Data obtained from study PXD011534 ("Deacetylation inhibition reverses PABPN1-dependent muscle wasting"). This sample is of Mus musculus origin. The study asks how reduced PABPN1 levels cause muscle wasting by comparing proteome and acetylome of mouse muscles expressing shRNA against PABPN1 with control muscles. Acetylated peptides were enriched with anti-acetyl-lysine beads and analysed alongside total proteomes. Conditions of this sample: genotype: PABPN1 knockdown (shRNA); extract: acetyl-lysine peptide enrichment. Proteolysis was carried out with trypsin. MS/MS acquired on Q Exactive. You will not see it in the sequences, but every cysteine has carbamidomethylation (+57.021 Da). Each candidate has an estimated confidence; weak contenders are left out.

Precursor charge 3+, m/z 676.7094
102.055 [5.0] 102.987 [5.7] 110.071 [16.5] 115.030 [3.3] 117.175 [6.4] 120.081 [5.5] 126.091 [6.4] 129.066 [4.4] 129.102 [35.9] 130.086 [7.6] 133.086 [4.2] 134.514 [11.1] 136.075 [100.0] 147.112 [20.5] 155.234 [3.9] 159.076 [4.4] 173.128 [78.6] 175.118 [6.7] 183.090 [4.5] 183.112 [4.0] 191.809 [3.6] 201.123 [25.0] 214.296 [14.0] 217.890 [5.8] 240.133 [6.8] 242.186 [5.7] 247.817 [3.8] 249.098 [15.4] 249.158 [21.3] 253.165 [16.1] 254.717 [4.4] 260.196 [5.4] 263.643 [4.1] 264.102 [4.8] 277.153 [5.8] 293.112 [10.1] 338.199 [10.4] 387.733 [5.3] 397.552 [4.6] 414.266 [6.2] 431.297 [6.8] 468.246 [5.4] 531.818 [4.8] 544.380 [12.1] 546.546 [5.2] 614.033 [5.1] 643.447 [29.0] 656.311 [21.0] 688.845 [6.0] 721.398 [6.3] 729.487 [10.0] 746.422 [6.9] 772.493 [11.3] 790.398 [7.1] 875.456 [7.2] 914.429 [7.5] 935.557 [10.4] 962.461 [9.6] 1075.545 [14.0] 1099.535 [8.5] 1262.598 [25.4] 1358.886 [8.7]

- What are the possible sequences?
  EVHKQVVDSAYEVIK[+43.0058]LK
Conf.: 0.90

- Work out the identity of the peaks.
  a1+ 102.055, H immonium 110.071, y1-H2O+ 129.102, y1-NH3+ 130.086, Y immonium 136.075, y1+ 147.112, a2+ 201.123, y2-H2O+ 242.186, y2+ 260.196, y3-NH3+ 414.266, y3+ 431.297, b8++ 468.246, y4+ 544.380, y5+ 643.447, b6+ 721.398, y6+ 772.493, y7+ 935.557, b10-H2O+ 1075.545

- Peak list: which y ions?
  y1, y2, y3, y4, y5, y6 and y7.

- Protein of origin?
  L-lactate dehydrogenase A chain (Ldha, P06151), residues 229 to 245.

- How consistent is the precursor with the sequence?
  The calculated value is m/z 676.7090, and the resulting error is +0.6 ppm.

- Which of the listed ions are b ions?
  b6 and b8.